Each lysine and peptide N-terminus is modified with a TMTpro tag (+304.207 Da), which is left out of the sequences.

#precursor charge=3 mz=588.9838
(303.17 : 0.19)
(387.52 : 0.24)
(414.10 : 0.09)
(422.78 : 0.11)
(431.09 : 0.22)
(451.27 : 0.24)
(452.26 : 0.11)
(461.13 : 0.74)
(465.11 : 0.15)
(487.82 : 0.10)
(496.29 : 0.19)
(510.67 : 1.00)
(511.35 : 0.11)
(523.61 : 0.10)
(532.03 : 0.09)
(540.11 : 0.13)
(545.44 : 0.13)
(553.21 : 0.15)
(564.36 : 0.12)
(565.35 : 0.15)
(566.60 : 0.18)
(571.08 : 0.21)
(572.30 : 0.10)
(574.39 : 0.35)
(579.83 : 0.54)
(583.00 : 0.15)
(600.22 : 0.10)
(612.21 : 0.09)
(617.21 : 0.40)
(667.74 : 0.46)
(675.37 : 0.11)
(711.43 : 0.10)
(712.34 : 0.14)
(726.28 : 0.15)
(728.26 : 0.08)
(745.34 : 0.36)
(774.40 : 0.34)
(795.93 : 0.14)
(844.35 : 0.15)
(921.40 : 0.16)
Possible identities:
#1 SPADVFVQWQQR, 0.99
Formula: C74[13C]7H122N20[15N]2O22
Theoretical neutral mass: 1763.9280 Da
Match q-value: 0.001
Measured neutral mass: 1763.930 Da
Order not shown by the fragments: S1-D4
Explained peaks:
(303.17 : 0.19) = y2
(387.52 : 0.24) = ?
(414.10 : 0.09) = ?
(422.78 : 0.11) = y6++
(431.09 : 0.22) = y3
(451.27 : 0.24) = ?
(452.26 : 0.11) = ?
(461.13 : 0.74) = b6++ or a2
(465.11 : 0.15) = ?
(487.82 : 0.10) = ?
(496.29 : 0.19) = y7++
(510.67 : 1.00) = b7++
(511.35 : 0.11) = ?
(523.61 : 0.10) = ?
(532.03 : 0.09) = ?
(540.11 : 0.13) = ?
(545.44 : 0.13) = ?
(553.21 : 0.15) = ?
(564.36 : 0.12) = ?
(565.35 : 0.15) = ?
(566.60 : 0.18) = ?
(571.08 : 0.21) = ?
(572.30 : 0.10) = ?
(574.39 : 0.35) = ?
(579.83 : 0.54) = ?
(583.00 : 0.15) = parent-H2O+++
(600.22 : 0.10) = y4-NH3
(612.21 : 0.09) = ?
(617.21 : 0.40) = y4
(667.74 : 0.46) = b9++
(675.37 : 0.11) = b4
(711.43 : 0.10) = ?
(712.34 : 0.14) = ?
(726.28 : 0.15) = ?
(728.26 : 0.08) = y5-NH3
(745.34 : 0.36) = y5
(774.40 : 0.34) = b5
(795.93 : 0.14) = b11++
(844.35 : 0.15) = y6
(921.40 : 0.16) = b6

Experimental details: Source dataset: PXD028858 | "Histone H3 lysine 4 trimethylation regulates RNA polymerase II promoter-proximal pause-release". The sample is from Mus musculus. Sample details: strain: E14 embryonic stem cells, DPY30-mAID; material: cells; extract: immunoprecipitate; mixed conditions: vehicle (DMSO) 0 h and auxin 8 h; anti-RNA polymerase II and IgG control pull-downs. Proteolysis: trypsin. Acquisition details: instrument Orbitrap Fusion Lumos, fragmentation CID. Expect fragment mass errors of up to 0.5 m/z.